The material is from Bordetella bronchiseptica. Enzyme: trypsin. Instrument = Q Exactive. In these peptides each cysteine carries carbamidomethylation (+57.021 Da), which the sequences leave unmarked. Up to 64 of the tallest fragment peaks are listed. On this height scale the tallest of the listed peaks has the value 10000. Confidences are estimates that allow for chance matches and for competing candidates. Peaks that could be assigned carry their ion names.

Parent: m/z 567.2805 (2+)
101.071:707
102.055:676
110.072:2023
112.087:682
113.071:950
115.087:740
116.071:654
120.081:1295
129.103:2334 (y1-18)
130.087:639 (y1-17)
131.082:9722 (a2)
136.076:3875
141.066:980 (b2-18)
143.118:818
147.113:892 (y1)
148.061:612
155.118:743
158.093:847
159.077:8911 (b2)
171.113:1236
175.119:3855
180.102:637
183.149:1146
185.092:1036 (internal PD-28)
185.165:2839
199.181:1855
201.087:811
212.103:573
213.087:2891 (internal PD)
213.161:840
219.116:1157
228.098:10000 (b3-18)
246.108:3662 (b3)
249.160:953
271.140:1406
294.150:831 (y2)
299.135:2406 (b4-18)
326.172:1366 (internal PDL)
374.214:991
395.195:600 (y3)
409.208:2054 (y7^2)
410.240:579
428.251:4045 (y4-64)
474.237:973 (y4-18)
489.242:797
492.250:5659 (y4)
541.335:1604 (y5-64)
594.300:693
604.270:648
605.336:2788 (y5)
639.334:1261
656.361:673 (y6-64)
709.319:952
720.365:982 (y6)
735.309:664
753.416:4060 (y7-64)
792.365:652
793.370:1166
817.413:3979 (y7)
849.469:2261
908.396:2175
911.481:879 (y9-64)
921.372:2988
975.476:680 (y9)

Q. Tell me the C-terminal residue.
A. It is lysine (K).

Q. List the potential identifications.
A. SASAPDLPTM(+15.99)K
How sure: 0.99

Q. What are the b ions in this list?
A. b2 and b3.

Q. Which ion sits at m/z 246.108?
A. The signal at m/z 246.108 is annotated b3: the first 3 residues (SAS), charge 1+.

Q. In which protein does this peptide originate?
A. Tripartite tricarboxylate transporter family receptor (L490_1500, A0ABR4R8Y7), residues 236 to 246.

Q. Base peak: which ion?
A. The ion at m/z 228.098 is b3-18, corresponding to the first 3 residues (SAS), charge 1+ after loss of water.